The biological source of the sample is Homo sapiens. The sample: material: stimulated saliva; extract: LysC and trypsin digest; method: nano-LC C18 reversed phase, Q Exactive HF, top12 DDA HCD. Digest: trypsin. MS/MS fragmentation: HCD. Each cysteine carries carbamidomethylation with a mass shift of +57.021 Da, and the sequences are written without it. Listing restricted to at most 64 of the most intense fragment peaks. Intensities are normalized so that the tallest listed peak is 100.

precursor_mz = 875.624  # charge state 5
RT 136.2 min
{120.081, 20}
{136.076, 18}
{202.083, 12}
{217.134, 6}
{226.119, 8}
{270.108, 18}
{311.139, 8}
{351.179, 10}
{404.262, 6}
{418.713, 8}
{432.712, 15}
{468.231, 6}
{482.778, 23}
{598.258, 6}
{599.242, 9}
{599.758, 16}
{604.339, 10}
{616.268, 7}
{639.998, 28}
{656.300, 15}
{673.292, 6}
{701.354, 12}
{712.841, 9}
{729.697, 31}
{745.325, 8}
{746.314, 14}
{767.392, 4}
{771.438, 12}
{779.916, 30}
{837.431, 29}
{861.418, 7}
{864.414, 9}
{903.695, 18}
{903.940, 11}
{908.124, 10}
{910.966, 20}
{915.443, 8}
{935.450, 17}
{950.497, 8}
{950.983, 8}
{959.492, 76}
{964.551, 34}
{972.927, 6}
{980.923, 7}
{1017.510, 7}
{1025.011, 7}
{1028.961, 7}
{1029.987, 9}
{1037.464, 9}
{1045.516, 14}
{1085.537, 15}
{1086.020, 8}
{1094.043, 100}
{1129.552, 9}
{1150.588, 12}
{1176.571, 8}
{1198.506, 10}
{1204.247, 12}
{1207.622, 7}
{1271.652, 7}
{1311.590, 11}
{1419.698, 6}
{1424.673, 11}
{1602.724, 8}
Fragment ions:
| m/z | ion |
|---|---|
| 404.262 | y3 +TRK |
| 604.339 | y5 +AE |
| 779.916 | y14 2+ |
| 837.431 | y15 2+ +D |
| 910.966 | y16 2+ +F |
| 959.492 | y17 2+ +P |
| 639.998 | y17 3+ |
| 1045.516 | y19 2+ +GD |
| 1094.043 | y20 2+ +P |
| 729.697 | y20 3+ |
| 1150.588 | y21 2+ +L |
| 767.392 | y21 3+ |
| 1204.247 | y31 3+ |
| 202.083 | b2 +SN |
| 616.268 | b7 |
| 980.923 | b17 2+ |
| 1037.464 | b18 2+ +I |
| 950.983 | y17-NH3 2+ |
| 1085.537 | y20-NH3 2+ |
| 598.258 | b7-H2O |
| 599.242 | b7-NH3 |
| 745.325 | b8-H2O |
| 746.314 | b8-NH3 |
| 1028.961 | b18-NH3 2+ |
| 226.119 | int(PQ) |
| 270.108 | int(PGD) |
| 120.081 | imm. F |
First choice: SNTGGQAFPQCVFDHWQILPGDPFDNSSRPSQVVAETRK isolated at M+1 [probable, 90%]
Elemental formula: C191H286N56O61S
Calculated mass: 4372.0720 Da
Matched intensity: 57%
Source protein: Elongation factor 2 (EEF2, P13639)
Organism: Homo sapiens
Precursor neutral mass: 4373.084 Da (M+1 peak)
Stretches of unproven order: S1-N2, T3-A7, P9-Q17, G21-D22, N26-V34, A35-E36, T37-K39